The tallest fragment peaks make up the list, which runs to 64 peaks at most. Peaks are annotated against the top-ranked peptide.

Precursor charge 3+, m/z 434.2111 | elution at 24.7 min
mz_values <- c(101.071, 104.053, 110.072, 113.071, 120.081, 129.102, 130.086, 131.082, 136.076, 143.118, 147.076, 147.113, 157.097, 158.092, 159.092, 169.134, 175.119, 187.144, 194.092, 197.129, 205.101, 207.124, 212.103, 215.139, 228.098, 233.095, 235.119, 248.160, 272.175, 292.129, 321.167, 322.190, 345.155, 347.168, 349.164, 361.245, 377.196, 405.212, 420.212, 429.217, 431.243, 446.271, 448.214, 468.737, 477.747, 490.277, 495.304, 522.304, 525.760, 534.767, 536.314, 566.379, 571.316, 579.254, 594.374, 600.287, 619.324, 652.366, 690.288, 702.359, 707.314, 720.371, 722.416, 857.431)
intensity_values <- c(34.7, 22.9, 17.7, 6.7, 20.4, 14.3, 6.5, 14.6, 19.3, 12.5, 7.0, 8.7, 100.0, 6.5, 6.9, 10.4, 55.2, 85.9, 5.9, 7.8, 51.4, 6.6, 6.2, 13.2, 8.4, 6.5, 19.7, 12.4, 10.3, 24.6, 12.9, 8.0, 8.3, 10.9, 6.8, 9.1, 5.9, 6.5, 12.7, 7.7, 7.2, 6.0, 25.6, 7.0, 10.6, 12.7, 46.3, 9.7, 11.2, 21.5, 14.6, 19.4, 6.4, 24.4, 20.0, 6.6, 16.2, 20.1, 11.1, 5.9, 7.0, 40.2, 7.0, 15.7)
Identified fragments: 175.119 (y1 +R) | 377.196 (y3 +AM) | 490.277 (y4 +L) | 619.324 (y5 +E) | 720.371 (y6 +T) | 857.431 (y7 +H) | 429.217 (y7 2+) | 477.747 (y8 2+ +P) | 534.767 (y10 2+ +GG) | 600.287 (y11 2+ +M) | 233.095 (b2 +TM) | 158.092 (y1-NH3) | 702.359 (y6-H2O) | 420.212 (y7-H2O 2+) | 468.737 (y8-H2O 2+) | 525.760 (y10-H2O 2+) | 205.101 (a2) | 212.103 (internal-GGP) | 349.164 (internal-GGPH) | 104.053 (Imm-M) | 110.072 (Imm-H)
Sequence: TMGGPHTELAMR 99%
Modifications: none; Mass error: +3.9 ppm; Matched intensity: 32%; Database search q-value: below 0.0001; Protein: Flagellar associated protein (CHLRE_16g654150v5, A0A2K3CT22); Position in protein: 404-415; Taxon: Chlamydomonas reinhardtii; Stretches of unproven order: A10-M11
Probable co-eluting peptide: RPALGVQMTGDR/3 at m/z 434.23, with 347.168 (y3) | 448.214 (y4) | 495.304 (b5) | 579.254 (y5) | 594.374 (b6) | 707.314 (y6)

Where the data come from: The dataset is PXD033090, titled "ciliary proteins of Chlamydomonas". The specimen is from Chlamydomonas reinhardtii. Sample details: strain: 21gr (CC-1690, mt+); genotype: wild type; material: cilia. The proteins underwent trypsin digestion. Tandem mass spectra were obtained on Q Exactive HF by means of HCD fragmentation.